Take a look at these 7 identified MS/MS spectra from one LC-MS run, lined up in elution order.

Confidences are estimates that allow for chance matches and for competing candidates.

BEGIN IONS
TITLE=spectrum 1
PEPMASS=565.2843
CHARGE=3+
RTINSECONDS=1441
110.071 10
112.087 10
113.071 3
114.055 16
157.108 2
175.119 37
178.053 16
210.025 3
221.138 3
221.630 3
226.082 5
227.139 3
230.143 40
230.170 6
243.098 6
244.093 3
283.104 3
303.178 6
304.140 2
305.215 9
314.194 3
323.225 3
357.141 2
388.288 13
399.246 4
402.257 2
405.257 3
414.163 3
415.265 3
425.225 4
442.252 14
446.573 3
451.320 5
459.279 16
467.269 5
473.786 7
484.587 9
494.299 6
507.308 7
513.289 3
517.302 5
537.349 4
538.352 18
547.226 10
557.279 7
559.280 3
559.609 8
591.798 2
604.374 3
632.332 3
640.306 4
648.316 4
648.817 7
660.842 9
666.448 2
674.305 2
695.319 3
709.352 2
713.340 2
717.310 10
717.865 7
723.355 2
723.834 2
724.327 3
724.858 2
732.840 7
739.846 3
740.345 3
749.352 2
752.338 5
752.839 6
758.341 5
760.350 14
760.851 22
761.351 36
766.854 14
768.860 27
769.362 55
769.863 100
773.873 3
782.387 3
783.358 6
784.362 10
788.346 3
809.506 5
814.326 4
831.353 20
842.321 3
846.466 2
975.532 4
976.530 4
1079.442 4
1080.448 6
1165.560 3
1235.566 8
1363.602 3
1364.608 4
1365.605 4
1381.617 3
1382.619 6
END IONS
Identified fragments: y1 +R at 175.119; y3 +QR at 459.279; y3++ at 230.143; y8+++ at 446.573; y9+++ +N at 484.587; b1 +[+42.0106]-A at 114.055; b2 +E at 243.098; b3 +N at 357.141; b4 +G at 414.163; b5 +K[+304.2071] at 846.466; b8 +NC[+57.0215]D at 1235.566; y1-H2O at 157.108; y2-NH3 at 314.194; y3-NH3 at 442.252; y3-NH3++ at 221.630; y4-NH3 at 557.279; y5-NH3 at 717.310; y6-NH3 at 831.353; y7-NH3++ at 632.332; y8-NH3++ at 660.842; y9-NH3++ at 717.865; y10-NH3++ at 782.387; precursor-H2O+++ at 559.280; precursor-NH3+++ at 559.609; NGK[+304.2071] internal at 604.374; R-NH3 immonium at 112.087; whole tag at 305.215
Proposed sequence: [+42.0106]-AENGK[+304.2071]NC[+57.0215]DQRR
Chance of being right: 99%
Species: Mus musculus
Precursor neutral mass: 1692.831 Da

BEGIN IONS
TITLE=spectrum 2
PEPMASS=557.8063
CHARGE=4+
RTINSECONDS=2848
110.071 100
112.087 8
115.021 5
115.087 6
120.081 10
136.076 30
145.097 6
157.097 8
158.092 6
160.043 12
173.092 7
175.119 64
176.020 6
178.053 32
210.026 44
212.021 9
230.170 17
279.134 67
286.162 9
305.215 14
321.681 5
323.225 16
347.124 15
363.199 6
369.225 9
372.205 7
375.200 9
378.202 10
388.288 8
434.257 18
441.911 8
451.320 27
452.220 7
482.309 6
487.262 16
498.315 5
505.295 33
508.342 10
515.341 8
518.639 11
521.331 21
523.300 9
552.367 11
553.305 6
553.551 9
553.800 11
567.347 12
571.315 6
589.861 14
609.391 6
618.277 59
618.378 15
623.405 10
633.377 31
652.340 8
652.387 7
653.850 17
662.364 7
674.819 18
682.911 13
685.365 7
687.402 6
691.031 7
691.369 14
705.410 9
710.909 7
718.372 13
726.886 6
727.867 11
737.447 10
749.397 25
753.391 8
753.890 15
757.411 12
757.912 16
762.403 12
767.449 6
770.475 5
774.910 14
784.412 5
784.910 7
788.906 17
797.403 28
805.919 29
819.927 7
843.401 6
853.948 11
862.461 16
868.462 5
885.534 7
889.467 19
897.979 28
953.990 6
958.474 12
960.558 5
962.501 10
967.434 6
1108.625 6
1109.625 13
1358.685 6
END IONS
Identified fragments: y1 +R at 175.119; y4 +ALR at 515.341; y11++ at 662.364; y11+++ at 441.911; y12++ +E at 726.886; y13++ +A at 762.403; y14++ +S at 805.919; y15++ +L at 862.461; y16++ +A at 897.979; b1 +[+304.2071]-E at 434.257; b2 +A at 505.295; b3 +L at 618.378; b4 +S at 705.410; b11++ at 753.391; b12++ +A at 788.906; b16+++ at 685.365; y1-NH3 at 158.092; y4-NH3 at 498.315; y11-NH3++ at 653.850; y12-NH3++ at 718.372; y13-NH3++ at 753.890; y14-NH3++ at 797.403; y15-NH3++ at 853.948; y16-NH3++ at 889.467; b4-H2O at 687.402; b9-NH3++ at 652.340; precursor-H2O++++ at 553.305; precursor-NH3++++ at 553.551; H immonium at 110.071; R-NH3 immonium at 112.087; whole tag at 305.215; precursor-NH3++++ isotope at 553.800
Proposed sequence: [+304.2071]-EALSAEC[+57.0215]VRANAHALRR
Chance of being right: 99%
Species: Mus musculus
Precursor neutral mass: 2227.196 Da

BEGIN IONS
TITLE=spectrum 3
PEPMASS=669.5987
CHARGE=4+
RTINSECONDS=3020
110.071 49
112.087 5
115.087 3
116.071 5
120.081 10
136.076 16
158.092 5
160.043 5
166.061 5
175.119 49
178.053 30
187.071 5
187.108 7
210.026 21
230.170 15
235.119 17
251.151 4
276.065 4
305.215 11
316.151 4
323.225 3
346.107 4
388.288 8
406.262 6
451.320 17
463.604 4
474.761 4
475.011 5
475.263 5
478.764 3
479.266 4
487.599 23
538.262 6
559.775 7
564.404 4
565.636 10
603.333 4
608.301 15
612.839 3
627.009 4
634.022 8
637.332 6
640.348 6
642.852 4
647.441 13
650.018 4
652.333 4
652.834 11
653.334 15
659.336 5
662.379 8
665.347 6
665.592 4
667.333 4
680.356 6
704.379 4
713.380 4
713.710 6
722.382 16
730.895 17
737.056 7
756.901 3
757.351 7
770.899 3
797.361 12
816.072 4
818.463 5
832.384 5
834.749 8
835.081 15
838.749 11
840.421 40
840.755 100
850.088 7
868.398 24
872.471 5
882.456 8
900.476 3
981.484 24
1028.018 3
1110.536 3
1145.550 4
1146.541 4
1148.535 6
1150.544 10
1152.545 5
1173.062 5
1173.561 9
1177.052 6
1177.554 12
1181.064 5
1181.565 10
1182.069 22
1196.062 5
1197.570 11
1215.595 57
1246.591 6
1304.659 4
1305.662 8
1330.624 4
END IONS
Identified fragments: y1 +R at 175.119; y4 +AYE at 538.262; y5 +V at 637.332; y6 +C[+57.0215] at 797.361; y7 +A at 868.398; y8 +L at 981.484; y9++ +H at 559.775; y10 +P at 1215.595; y10++ at 608.301; y11 +D at 1330.624; y13+++ +K[+304.2071]R at 640.348; b3 +[+304.2071]-YC[+57.0215]E at 757.351; b6++ +K[+304.2071]RD at 730.895; b6+++ at 487.599; b8+++ +PH at 565.636; b9+++ +L at 603.333; b10+++ +A at 627.009; b11+++ +C[+57.0215] at 680.356; b12+++ +V at 713.380; b13+++ +A at 737.056; y1-NH3 at 158.092; b6-NH3++ at 722.382; precursor-NH3++++ at 665.347; H immonium at 110.071; R-NH3 immonium at 112.087; Y immonium at 136.076; whole tag at 305.215; precursor-NH3++++ isotope at 665.592; b12+++ isotope at 713.710
Proposed sequence: [+304.2071]-YC[+57.0215]EK[+304.2071]RDPHLAC[+57.0215]VAYER
Chance of being right: 99%
Precursor neutral mass: 2674.366 Da

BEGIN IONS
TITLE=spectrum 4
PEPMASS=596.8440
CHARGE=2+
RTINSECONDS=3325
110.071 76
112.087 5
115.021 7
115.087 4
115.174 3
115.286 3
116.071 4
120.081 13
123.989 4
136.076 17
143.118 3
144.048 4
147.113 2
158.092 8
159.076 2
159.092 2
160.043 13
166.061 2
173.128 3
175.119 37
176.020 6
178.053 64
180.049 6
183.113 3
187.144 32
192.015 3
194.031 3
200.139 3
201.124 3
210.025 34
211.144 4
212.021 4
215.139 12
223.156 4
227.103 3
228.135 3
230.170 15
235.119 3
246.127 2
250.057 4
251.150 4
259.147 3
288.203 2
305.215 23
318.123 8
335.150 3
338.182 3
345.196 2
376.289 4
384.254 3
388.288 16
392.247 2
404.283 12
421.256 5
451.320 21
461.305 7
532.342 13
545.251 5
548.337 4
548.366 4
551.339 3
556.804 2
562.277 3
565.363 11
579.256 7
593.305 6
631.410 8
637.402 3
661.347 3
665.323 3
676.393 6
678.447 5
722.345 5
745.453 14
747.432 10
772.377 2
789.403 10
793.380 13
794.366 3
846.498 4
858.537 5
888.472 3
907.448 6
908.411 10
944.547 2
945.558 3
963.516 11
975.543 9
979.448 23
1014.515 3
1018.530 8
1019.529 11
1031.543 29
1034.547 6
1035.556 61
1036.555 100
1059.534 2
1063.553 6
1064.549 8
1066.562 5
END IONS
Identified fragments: y1 +R at 175.119; y2 +C[+57.0215] at 335.150; y4 +NL at 562.277; y5 +V at 661.347; y6 +Q at 789.403; b1 +[+304.2071]-V at 404.283; b2 +Q at 532.342; b3 +V at 631.410; b4 +N at 745.453; b5 +L at 858.537; y1-NH3 at 158.092; y2-NH3 at 318.123; y4-NH3 at 545.251; y6-NH3 at 772.377; a1 at 376.289; R-NH3 immonium at 112.087; whole tag at 305.215
Proposed sequence: [+304.2071]-VQVNLC[+57.0215]R
Chance of being right: 90%
Species: Mus musculus
Precursor neutral mass: 1191.673 Da
Likely co-fragmented peptide: [+304.2071]-GVSQAVEHINK[+304.2071]/3 at m/z 597.35, with y1 at 451.320; b2 at 461.305; b3 at 548.337; y2 at 565.363; b4 at 676.393; y3 at 678.447; b5 at 747.432; b6 at 846.498; y5 at 944.547; b7 at 975.543

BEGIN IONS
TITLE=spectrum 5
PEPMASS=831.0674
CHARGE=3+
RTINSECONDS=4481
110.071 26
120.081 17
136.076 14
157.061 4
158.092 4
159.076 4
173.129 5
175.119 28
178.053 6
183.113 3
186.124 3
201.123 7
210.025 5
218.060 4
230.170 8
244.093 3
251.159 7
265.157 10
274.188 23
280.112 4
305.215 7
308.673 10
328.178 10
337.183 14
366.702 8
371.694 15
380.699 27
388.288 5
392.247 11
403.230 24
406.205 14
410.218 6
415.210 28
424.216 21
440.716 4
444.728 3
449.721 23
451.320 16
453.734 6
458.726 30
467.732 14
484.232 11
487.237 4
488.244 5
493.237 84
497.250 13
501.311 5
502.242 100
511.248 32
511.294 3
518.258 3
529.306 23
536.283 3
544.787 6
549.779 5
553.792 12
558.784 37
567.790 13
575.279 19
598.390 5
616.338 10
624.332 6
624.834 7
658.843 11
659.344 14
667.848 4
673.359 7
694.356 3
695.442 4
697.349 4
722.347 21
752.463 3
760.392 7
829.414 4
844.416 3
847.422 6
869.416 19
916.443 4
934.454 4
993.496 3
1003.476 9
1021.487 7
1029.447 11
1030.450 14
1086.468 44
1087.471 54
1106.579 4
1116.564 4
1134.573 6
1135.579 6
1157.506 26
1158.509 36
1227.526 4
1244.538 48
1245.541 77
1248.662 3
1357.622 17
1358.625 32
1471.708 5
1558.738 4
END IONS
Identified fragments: y1 +R at 175.119; y2 +V at 274.188; y3 +E at 403.230; y4 +D at 518.258; y5 +G at 575.279; y6 +F at 722.347; y7 +F at 869.416; y8 +C[+57.0215] at 1029.447; y9 +G at 1086.468; y10 +A at 1157.506; y11 +S at 1244.538; y12 +L at 1357.622; b1 +[+304.2071]-S at 392.247; b2 +H at 529.306; b2++ at 265.157; b3 +S at 616.338; b3++ at 308.673; b4 +G at 673.359; b4++ at 337.183; b5 +S at 760.392; b5++ at 380.699; b6 +S at 847.422; b6++ at 424.216; b7 +S at 934.454; b7++ at 467.732; b8 +S at 1021.487; b8++ at 511.248; b9 +L at 1134.573; b9++ at 567.790; b10++ +L at 624.332; b11++ +S at 667.848; y1-NH3 at 158.092; b2-H2O at 511.294; b4-H2O++ at 328.178; b5-H2O++ at 371.694; b6-H2O at 829.414; b6-H2O++ at 415.210; b7-H2O at 916.443; b7-H2O++ at 458.726; b8-H2O at 1003.476; b8-H2O++ at 502.242; b9-H2O at 1116.564; b9-H2O++ at 558.784; b11-H2O++ at 658.843; b12-H2O++ at 694.356; a2 at 501.311; a8 at 993.496; a9 at 1106.579; SA internal at 159.076; SL-CO internal at 173.129; SL-H2O internal at 183.113; SL internal at 201.123; GC[+57.0215] internal at 218.060; H immonium at 110.071; F immonium at 120.081; whole tag at 305.215; b10++ isotope at 624.834; b11-H2O++ isotope at 659.344; y8 isotope at 1030.450; y9 isotope at 1087.471; b9 isotope at 1135.579; y10 isotope at 1158.509
Proposed sequence: [+304.2071]-SHSGSSSSLLSAGC[+57.0215]FFGDEVR
Chance of being right: 99%
Species: Mus musculus
Precursor neutral mass: 2490.180 Da

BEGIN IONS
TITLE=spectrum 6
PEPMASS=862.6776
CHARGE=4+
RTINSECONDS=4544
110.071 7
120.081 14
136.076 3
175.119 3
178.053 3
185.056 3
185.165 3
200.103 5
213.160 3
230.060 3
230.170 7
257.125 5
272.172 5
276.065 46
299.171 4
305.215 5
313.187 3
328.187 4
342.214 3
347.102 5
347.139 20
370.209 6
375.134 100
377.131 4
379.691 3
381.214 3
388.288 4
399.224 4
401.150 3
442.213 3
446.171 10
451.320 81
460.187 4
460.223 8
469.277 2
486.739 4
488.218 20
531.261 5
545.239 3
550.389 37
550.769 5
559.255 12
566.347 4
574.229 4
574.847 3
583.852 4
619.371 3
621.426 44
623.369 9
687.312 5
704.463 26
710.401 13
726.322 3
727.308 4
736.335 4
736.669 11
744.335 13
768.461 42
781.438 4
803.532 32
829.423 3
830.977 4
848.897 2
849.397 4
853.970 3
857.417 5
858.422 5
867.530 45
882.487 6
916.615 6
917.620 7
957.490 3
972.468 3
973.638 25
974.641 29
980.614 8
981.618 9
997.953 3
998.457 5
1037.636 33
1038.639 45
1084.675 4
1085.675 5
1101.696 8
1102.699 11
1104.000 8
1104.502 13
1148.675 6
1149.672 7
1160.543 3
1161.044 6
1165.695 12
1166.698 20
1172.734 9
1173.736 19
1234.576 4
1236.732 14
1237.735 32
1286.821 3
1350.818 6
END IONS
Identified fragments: y1 +K[+304.2071] at 451.320; y2 +D at 566.347; y3 +G at 623.369; y4 +S at 710.401; y5 +A at 781.438; y6 +T at 882.487; b5++ at 379.691; b7 +VD at 972.468; b7++ at 486.739; b8++ +Q at 550.769; b12++ at 848.897; b15++ +PSN at 997.953; b17++ +PD at 1104.000; b17+++ at 736.335; b18++ +L at 1160.543; precursor-NH3++++ at 858.422; H immonium at 110.071; F immonium at 120.081; whole tag at 305.215; b12++ isotope at 849.397; b15++ isotope at 998.457; b17++ isotope at 1104.502; b18++ isotope at 1161.044
Proposed sequence: [+304.2071]-GHGDSVDQLC[+57.0215]WHPSNPDLFVTASGDK[+304.2071]
Chance of being right: 99%
Species: Mus musculus
Precursor neutral mass: 3446.681 Da

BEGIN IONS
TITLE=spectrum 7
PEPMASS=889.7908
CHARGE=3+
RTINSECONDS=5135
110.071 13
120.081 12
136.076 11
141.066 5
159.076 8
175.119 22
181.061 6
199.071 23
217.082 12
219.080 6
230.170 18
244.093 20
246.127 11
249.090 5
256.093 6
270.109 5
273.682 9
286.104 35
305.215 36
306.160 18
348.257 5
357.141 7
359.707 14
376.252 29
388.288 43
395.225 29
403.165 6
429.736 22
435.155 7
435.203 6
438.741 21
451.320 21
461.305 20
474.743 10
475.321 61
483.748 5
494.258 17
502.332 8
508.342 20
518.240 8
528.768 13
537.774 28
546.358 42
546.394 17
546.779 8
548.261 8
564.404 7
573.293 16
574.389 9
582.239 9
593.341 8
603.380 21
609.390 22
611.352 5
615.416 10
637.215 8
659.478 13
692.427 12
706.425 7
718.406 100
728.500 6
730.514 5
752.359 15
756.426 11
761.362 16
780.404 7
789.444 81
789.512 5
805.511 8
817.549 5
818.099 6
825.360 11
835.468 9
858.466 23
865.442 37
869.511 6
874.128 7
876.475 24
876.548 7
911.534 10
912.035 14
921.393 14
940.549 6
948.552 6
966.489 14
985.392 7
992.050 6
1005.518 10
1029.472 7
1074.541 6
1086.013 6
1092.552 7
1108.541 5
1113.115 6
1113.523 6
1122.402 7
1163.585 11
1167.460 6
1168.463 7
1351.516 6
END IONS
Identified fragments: y1 +K[+304.2071] at 451.320; y2 +G at 508.342; y3 +T at 609.390; y4 +M[+15.9949] at 756.426; y5 +L at 869.511; y6 +A at 940.549; b1 +[+304.2071]-A at 376.252; b4 +DC[+57.0215]T at 752.359; b5 +I at 865.442; b6 +T at 966.489; b7 +M[+15.9949] at 1113.523; y4-CH4SO at 692.427; y5-CH4SO at 805.511; y6-CH4SO at 876.548; a1 at 348.257; whole tag at 305.215
Proposed sequence: [+304.2071]-ADC[+57.0215]TITM[+15.9949]ADSDLLALM[+15.9949]TGK[+304.2071]
Chance of being right: 90%
Species: Mus musculus
Precursor neutral mass: 2666.351 Da

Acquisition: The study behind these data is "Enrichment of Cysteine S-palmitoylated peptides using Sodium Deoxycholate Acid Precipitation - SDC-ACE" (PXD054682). The study covers Acyrthosiphon pisum and Mus musculus. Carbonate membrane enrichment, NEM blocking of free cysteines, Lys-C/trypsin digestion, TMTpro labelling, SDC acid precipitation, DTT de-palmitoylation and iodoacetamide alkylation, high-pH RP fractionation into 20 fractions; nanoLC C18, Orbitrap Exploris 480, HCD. Sample conditions: material: tissue membrane protein fraction (pooled TMT mix of six tissues); tmt channels: kidney, heart, brain, liver, brown adipose tissue, white adipose tissue (2 replicates each), tissue mixture; extract: SDC-ACE enriched de-palmitoylated peptides; method: TMTpro labelling, high pH RP fractionation, Orbitrap Exploris 480, HCD; fraction: high pH fraction 05. Digestion enzyme: trypsin. Fragmentation was done with HCD.